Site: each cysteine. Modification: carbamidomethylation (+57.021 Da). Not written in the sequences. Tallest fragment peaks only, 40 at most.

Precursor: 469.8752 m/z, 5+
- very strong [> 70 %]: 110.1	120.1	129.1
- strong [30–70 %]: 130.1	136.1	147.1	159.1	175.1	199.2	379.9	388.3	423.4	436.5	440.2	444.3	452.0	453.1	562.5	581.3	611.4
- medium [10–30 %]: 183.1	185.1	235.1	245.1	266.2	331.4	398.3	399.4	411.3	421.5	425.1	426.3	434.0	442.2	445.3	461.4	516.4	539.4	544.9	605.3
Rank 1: LLHKYPFILPHQQVDKGAIK, probability 0.85; alternatively anything else, probability 0.15
Modifications: none
Precursor mass error: -1.0 ppm
Cleavages seen: 5 of 19
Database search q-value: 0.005
Residues the ladder does not order: L1-P10, H11-D15, A18-I19
Peak labels: 110.1: imm H, 129.1: y_1-H2O, 120.1: imm F, 147.1: y_1, 136.1: imm Y, 562.5: y_10^2, 199.2: a_2, 388.3: y_4, 516.4: y_5, 331.4: y_3

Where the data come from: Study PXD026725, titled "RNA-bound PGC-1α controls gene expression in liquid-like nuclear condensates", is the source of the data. The biological source of the sample is Mus musculus. The study asks how the C-terminal domain of the transcriptional coactivator PGC-1α binds RNA and assembles protein complexes in muscle cells. Recombinant His-tagged PGC-1α CTD was used to pull down interacting proteins from C2C12 myotube nuclear extracts, with or without RNase treatment, against no-bait controls; TMT proteomics was also performed. Digested with trypsin. Fragment tolerance: 0.5 m/z.